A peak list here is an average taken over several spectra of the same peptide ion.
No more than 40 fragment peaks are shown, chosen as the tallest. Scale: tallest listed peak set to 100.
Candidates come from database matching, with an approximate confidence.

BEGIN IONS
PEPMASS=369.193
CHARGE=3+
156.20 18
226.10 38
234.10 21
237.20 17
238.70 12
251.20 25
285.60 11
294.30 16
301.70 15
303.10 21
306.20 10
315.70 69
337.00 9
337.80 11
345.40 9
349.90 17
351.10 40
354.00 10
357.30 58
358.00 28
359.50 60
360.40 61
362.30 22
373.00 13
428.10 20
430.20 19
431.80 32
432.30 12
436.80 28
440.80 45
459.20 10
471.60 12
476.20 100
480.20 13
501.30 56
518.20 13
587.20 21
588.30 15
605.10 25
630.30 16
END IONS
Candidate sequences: {"KPFGAENQSK": "near certain"}
Monoisotopic mass: 1104.5564 Da
Protein: Actin cytoskeleton-regulatory complex protein pan1 (pan1, Q10172)
Protein's organism: Schizosaccharomyces pombe
Ions assigned: 234.10 [y2]; 362.30 [y3]; 476.20 [y4]; 238.70 [y4^2+]; 303.10 [y5^2+]; 440.80 [y8^2+]; 226.10 [b2]; 430.20 [b4]; 501.30 [b5]; 251.20 [b5^2+]; 630.30 [b6]; 315.70 [b6^2+]; 436.80 [b8^2+]; 459.20 [y4-NH3]; 480.20 [b9^2+ or y9-H2O^2+]

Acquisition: This one is from Schizosaccharomyces pombe. Fragmentation mode: CID. Fragment tolerance: 0.5 m/z.